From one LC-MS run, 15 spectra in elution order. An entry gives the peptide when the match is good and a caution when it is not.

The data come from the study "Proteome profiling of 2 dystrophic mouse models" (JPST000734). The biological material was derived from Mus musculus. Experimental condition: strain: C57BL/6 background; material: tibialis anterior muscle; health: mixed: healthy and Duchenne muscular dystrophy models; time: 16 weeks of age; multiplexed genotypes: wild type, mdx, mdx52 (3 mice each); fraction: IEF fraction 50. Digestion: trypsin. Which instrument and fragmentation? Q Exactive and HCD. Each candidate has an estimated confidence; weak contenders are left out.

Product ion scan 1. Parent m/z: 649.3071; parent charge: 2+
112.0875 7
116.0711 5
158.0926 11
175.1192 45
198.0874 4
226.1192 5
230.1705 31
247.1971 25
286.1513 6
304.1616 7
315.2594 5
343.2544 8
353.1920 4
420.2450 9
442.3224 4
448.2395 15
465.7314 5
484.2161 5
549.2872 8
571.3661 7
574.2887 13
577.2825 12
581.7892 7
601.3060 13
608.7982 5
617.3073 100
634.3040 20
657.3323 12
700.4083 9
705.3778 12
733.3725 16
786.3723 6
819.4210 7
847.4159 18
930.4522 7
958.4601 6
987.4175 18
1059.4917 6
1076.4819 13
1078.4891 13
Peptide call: [TMT6plex]-W[Dioxidation]EGVNM[Oxidation]ER
Confidence: 90%
Marked peaks: [(112.0875, "R-17 immonium"), (158.0926, "y1-17"), (175.1192, "y1"), (230.1705, "tag ion"), (286.1513, "y2-18"), (304.1616, "y2"), (420.2450, "a1"), (448.2395, "b1"), (549.2872, "a2"), (577.2825, "b2"), (617.3073, "p-64^2"), (634.3040, "b3"), (657.3323, "y6-64"), (705.3778, "a4"), (733.3725, "b4"), (786.3723, "y7-64"), (819.4210, "a5"), (847.4159, "b5"), (930.4522, "b6-64"), (1059.4917, "b7-64")]

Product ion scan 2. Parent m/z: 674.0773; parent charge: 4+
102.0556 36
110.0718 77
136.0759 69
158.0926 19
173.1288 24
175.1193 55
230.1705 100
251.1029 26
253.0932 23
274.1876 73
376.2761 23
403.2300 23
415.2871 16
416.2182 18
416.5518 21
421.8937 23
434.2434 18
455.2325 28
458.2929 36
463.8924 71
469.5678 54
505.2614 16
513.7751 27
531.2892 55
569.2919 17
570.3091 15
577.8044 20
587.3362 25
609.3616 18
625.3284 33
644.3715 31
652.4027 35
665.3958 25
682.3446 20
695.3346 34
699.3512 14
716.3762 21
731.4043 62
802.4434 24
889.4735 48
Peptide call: [TMT6plex]-GK[Succinyl]EEMLNQHDYESASLQEVR selected as M+1
Confidence: 40%
Marked peaks: [(102.0556, "E immonium"), (110.0718, "H immonium"), (136.0759, "Y immonium"), (158.0926, "y1-17"), (175.1193, "y1"), (230.1705, "tag ion"), (274.1876, "y2"), (403.2300, "y3"), (531.2892, "y4"), (644.3715, "y5"), (731.4043, "y6"), (802.4434, "y7"), (889.4735, "y8")]

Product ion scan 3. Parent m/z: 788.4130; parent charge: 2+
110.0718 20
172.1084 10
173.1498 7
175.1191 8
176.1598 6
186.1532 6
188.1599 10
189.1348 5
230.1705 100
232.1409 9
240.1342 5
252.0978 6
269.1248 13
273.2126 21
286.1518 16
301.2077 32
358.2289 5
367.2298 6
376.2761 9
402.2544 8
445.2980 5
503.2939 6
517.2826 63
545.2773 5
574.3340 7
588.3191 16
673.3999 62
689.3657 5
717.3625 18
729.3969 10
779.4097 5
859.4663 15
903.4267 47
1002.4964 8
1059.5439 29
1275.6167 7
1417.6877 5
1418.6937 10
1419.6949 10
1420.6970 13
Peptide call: [TMT6plex]-ATDAEADVASLNR[Methyl]
Confidence: 90%
Marked peaks: [(172.1084, "y1-17"), (189.1348, "y1"), (230.1705, "tag ion"), (273.2126, "a1"), (286.1518, "y2-17"), (301.2077, "b1"), (402.2544, "b2"), (503.2939, "y4"), (517.2826, "b3"), (574.3340, "y5"), (588.3191, "b4"), (673.3999, "y6"), (689.3657, "a5"), (717.3625, "b5"), (779.4097, "p-18^2"), (859.4663, "y8"), (903.4267, "b7"), (1002.4964, "b8"), (1059.5439, "y10"), (1275.6167, "y12")]

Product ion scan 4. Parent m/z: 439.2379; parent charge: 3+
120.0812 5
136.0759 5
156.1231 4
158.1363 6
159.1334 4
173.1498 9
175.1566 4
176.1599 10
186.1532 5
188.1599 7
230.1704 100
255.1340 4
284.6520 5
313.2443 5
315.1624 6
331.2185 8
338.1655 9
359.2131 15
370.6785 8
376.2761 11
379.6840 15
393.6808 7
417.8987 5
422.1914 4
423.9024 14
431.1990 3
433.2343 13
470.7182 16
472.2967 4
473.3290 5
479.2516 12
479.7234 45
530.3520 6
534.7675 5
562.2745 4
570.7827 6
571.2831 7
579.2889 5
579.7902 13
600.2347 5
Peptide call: [TMT6plex]-EIFEGPK[TMT6plex] with a calcium ion in place of two protons (+37.947 Da) (unlocalised)
Confidence: 90%
Marked peaks: [(120.0812, "F immonium"), (230.1704, "tag ion"), (331.2185, "a1"), (359.2131, "b1"), (376.2761, "y1"), (433.2343, "p-18^3"), (472.2967, "b2"), (473.3290, "y2"), (479.2516, "y6^2"), (530.3520, "y3")]

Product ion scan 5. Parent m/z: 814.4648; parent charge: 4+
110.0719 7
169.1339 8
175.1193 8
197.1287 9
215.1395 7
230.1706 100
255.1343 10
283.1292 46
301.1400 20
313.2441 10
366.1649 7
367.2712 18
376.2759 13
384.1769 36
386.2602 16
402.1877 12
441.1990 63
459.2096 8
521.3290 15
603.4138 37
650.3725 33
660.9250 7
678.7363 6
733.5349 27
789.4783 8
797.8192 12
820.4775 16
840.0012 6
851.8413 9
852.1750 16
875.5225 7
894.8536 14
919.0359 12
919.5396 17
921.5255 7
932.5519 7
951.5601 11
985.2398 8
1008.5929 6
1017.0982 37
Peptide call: [TMT6plex]-SLTGIEYK[Succinyl]PVSATGAEDK[TMT6plex]DK[TMT6plex]K[TMT6plex] selected as M+1
Confidence: 40%
Marked peaks: [(230.1706, "tag ion"), (367.2712, "y2^2"), (376.2759, "y1"), (603.4138, "y4^2"), (660.9250, "y5^2"), (733.5349, "y2"), (789.4783, "y8^2"), (840.0012, "y9^2"), (875.5225, "y10^2"), (919.0359, "y11^2"), (919.5396, "y11^2 isotope"), (1008.5929, "y13-17^2"), (1017.0982, "y13^2")]

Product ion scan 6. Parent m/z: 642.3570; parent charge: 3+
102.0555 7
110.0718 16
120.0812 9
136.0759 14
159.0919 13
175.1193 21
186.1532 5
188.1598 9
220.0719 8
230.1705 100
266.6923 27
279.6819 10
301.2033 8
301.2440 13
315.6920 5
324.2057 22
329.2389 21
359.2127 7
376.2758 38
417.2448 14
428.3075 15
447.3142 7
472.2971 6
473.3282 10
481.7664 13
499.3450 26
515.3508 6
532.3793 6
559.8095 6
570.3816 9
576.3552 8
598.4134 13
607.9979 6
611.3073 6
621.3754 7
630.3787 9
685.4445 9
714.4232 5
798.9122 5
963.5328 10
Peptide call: [TMT6plex]-VVAVSYDEWN[Deamidated]RK[TMT6plex]
Confidence: 99%
Marked peaks: [(102.0555, "E immonium"), (136.0759, "Y immonium"), (159.0919, "W immonium"), (230.1705, "tag ion"), (266.6923, "y2^2"), (301.2440, "a1"), (315.6920, "y3-17^2"), (324.2057, "y3^2"), (329.2389, "b1"), (376.2758, "y1"), (417.2448, "y4^2"), (428.3075, "b2"), (481.7664, "y5^2"), (499.3450, "b3"), (515.3508, "y2-17"), (532.3793, "y2"), (598.4134, "b4"), (630.3787, "y3-17"), (685.4445, "b5"), (798.9122, "y11^2"), (963.5328, "b7")]

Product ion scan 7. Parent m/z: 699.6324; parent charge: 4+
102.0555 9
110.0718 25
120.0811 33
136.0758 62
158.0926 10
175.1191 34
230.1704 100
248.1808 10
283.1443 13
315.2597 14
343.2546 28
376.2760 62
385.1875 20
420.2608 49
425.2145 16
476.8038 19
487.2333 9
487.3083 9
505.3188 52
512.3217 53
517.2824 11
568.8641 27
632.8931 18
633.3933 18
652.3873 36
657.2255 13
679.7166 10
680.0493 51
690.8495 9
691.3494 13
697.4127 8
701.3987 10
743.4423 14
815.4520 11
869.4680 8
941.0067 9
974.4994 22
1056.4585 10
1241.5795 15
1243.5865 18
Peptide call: [TMT6plex]-K[TMT6plex]HDIAIQENGN[Deamidated]GLEYFEK[TMT6plex] selected as M+2
Confidence: 45%
Next best: [TMT6plex]-K[TMT6plex]HDIAIQEN[Deamidated]GNGLEYFEK[TMT6plex] selected as M+2 40%
Marked peaks, taking the likeliest candidate: [(102.0555, "E immonium"), (110.0718, "H immonium"), (120.0811, "F immonium"), (136.0758, "Y immonium"), (230.1704, "tag ion"), (376.2760, "y1"), (420.2608, "b3^2"), (476.8038, "b4^2"), (487.3083, "y2-18"), (505.3188, "y2"), (512.3217, "b5^2"), (568.8641, "b6^2"), (632.8931, "b7^2"), (633.3933, "b7^2 isotope"), (652.3873, "y3"), (697.4127, "b8^2"), (815.4520, "y4")]

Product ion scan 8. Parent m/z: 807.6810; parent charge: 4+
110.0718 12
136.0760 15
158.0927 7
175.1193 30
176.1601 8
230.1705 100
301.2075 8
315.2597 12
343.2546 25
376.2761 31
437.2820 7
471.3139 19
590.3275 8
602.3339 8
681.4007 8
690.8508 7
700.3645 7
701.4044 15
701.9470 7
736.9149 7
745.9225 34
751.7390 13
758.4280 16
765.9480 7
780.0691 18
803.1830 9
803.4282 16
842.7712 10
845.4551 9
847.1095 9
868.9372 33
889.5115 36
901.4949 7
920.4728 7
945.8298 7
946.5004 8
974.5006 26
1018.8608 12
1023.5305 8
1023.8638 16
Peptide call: [TMT6plex]-LQTESGEYSRQLDEK[TMT6plex]DSLVSQLSR selected as M+1
Confidence: 99%
Marked peaks: [(136.0760, "Y immonium"), (158.0927, "y1-17"), (175.1193, "y1"), (230.1705, "tag ion"), (315.2597, "a1"), (343.2546, "b1"), (471.3139, "b2"), (590.3275, "y5"), (602.3339, "internal-DEK[TMT6plex]"), (681.4007, "y10^2"), (690.8508, "b10^2"), (701.4044, "b4"), (736.9149, "y11-18^2"), (745.9225, "y11^2"), (751.7390, "y17^3"), (780.0691, "b16^3"), (842.7712, "y20^3"), (845.4551, "b6"), (868.9372, "b13^2"), (889.5115, "y8"), (946.5004, "a7"), (974.5006, "b7")]

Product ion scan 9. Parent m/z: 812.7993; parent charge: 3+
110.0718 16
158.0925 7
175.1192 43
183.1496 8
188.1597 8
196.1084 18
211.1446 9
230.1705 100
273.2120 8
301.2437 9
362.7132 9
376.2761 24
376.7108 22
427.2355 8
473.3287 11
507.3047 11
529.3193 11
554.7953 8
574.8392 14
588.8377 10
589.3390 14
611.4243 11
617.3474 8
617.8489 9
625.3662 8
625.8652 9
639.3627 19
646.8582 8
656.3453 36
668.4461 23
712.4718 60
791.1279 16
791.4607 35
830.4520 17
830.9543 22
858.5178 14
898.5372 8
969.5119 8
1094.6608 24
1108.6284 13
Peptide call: [TMT6plex]-M[Oxidation]K[Succinyl]DK[TMT6plex]YTPVADTPILIR selected as M+1
Confidence: 40%
Marked peaks: [(158.0925, "y1-17"), (175.1192, "y1"), (230.1705, "tag ion"), (611.4243, "y5"), (656.3453, "b3-64"), (712.4718, "y6"), (791.1279, "p-64^3"), (791.4607, "p-64^3 isotope"), (858.5178, "y13^2"), (898.5372, "y8"), (1094.6608, "y10")]

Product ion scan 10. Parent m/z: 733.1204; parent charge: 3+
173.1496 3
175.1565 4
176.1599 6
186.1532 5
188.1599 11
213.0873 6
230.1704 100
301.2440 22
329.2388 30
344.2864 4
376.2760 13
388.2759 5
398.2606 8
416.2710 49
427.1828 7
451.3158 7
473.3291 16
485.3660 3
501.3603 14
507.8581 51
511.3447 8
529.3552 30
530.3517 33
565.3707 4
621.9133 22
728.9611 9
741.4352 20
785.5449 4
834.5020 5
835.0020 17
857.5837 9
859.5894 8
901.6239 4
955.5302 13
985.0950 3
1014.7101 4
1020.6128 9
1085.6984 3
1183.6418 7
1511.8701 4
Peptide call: unknown

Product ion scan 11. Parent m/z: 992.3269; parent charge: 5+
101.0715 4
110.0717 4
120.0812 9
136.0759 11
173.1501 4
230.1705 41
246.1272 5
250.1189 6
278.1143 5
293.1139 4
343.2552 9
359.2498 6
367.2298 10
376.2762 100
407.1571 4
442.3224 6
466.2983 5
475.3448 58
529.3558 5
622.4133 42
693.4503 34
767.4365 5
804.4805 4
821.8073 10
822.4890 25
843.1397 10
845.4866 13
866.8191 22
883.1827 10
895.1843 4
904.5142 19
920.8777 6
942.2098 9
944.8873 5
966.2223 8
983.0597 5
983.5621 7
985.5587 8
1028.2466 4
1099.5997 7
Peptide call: [TMT6plex]-HVLATLGEK[TMT6plex]M[Oxidation]K[TMT6plex]EEEVEALLAGQEDSN[Deamidated]GC[Carbamidomethyl]INYEAFVK[TMT6plex] selected as M+2
Confidence: 65%
Next best: [TMT6plex]-HVLATLGEK[TMT6plex]M[Oxidation]K[TMT6plex]EEEVEALLAGQEDSNGC[Carbamidomethyl]INYEAFVK[TMT6plex] selected as M+3 20%
The extra dalton could be deamidation or an isotope peak.
Marked peaks, taking the likeliest candidate: [(101.0715, "Q immonium"), (110.0717, "H immonium"), (120.0812, "F immonium"), (136.0759, "Y immonium"), (230.1705, "tag ion"), (250.1189, "internal-NY-28"), (278.1143, "internal-NY"), (293.1139, "internal-YE"), (359.2498, "y1-17"), (367.2298, "b1"), (376.2762, "y1"), (407.1571, "internal-NYE"), (466.2983, "b2"), (475.3448, "y2"), (622.4133, "y3"), (693.4503, "y4"), (804.4805, "y5-18"), (822.4890, "y5"), (843.1397, "b16^3"), (866.8191, "b17^3"), (904.5142, "b18^3"), (942.2098, "b19^3"), (985.5587, "y6"), (1099.5997, "y7")]

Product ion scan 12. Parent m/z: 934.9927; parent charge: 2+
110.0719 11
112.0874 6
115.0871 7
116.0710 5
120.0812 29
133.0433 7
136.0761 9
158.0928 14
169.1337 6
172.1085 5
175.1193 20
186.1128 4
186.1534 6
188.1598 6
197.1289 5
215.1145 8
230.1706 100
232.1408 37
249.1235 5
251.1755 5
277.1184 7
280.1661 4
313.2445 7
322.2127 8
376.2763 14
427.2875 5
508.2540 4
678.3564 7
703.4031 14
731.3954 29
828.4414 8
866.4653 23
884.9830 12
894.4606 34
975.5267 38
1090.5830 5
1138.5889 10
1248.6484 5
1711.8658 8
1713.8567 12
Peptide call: [TMT6plex]-IC[Carbamidomethyl]K[Succinyl]YPVTGLFEGR
Confidence: 90%
Marked peaks: [(112.0874, "R-17 immonium"), (120.0812, "F immonium"), (133.0433, "C(cam) immonium"), (136.0761, "Y immonium"), (158.0928, "y1-17"), (169.1337, "internal-PV-28"), (175.1193, "y1"), (197.1289, "internal-PV"), (215.1145, "y2-17"), (230.1706, "tag ion"), (232.1408, "y2"), (249.1235, "internal-FE-28"), (277.1184, "internal-FE"), (508.2540, "y4"), (678.3564, "y6"), (703.4031, "a3"), (731.3954, "b3"), (866.4653, "a4"), (894.4606, "b4"), (975.5267, "y9"), (1090.5830, "b6"), (1138.5889, "y10"), (1248.6484, "b8")]

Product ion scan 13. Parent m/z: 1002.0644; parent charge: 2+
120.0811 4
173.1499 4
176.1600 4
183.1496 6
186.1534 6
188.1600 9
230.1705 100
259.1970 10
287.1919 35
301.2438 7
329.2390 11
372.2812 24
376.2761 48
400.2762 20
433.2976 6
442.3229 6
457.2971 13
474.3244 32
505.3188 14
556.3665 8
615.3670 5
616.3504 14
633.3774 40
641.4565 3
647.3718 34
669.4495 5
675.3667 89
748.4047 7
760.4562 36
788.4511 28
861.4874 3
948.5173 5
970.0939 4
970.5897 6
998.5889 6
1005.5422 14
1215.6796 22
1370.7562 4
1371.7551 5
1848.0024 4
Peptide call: [TMT6plex]-GIGW[Dioxidation]IPIGSLDQEK[TMT6plex]
Confidence: 90%
Marked peaks: [(230.1705, "tag ion"), (259.1970, "a1"), (287.1919, "b1"), (372.2812, "a2"), (376.2761, "y1"), (400.2762, "b2"), (457.2971, "b3"), (505.3188, "y2"), (615.3670, "y3-18"), (616.3504, "y3-17"), (633.3774, "y3"), (647.3718, "a4"), (675.3667, "b4"), (748.4047, "y4"), (760.4562, "a5"), (788.4511, "b5"), (861.4874, "y5"), (948.5173, "y6"), (970.5897, "a7"), (998.5889, "b7"), (1005.5422, "y7"), (1215.6796, "y9"), (1370.7562, "b11"), (1371.7551, "b11 isotope")]

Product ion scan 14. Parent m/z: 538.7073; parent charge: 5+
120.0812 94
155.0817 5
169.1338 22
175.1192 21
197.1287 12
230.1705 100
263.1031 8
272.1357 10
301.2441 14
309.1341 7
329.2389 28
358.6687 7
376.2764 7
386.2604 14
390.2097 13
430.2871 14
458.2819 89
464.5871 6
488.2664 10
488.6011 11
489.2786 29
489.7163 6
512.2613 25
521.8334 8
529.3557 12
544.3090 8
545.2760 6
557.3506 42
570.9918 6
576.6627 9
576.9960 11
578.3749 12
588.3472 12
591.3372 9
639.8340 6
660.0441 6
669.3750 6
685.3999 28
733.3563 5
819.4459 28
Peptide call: [TMT6plex]-VEVFDVPGPVLDLK[TMT6plex]PVVTNR and a calcium ion in place of two protons (+37.947 Da), position not fixed by the fragments
Confidence: 90%
Marked peaks: [(120.0812, "F immonium"), (155.0817, "internal-PG"), (169.1338, "internal-VP-28"), (175.1192, "y1"), (197.1287, "internal-VP"), (230.1705, "tag ion"), (263.1031, "internal-FD"), (272.1357, "y2-17"), (301.2441, "a1"), (329.2389, "b1"), (390.2097, "y3"), (430.2871, "a2"), (458.2819, "b2"), (489.2786, "y4"), (521.8334, "y7^2"), (529.3557, "a3"), (557.3506, "b3"), (578.3749, "y8^2"), (588.3472, "y5"), (591.3372, "y14^3"), (685.3999, "y6"), (819.4459, "b5")]

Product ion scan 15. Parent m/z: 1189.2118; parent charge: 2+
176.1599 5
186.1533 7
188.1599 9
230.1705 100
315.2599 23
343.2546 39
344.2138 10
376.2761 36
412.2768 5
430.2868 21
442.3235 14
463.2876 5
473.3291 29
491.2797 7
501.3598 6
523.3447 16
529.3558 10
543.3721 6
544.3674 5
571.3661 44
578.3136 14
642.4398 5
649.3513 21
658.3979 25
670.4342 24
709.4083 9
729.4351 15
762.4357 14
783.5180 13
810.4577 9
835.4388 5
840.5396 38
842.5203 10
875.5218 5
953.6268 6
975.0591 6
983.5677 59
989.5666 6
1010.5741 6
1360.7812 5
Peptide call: [TMT6plex]-IVEVLGIPPAPM[Oxidation]LEQAPK[TMT6plex] selected as M+1
Confidence: 85%
Marked peaks: [(230.1705, "tag ion"), (315.2599, "a1"), (343.2546, "b1"), (376.2761, "y1"), (442.3235, "b2"), (473.3291, "y2"), (543.3721, "a3"), (544.3674, "y3"), (571.3661, "b3"), (642.4398, "a4"), (670.4342, "b4"), (783.5180, "b5"), (840.5396, "b6"), (953.6268, "b7")]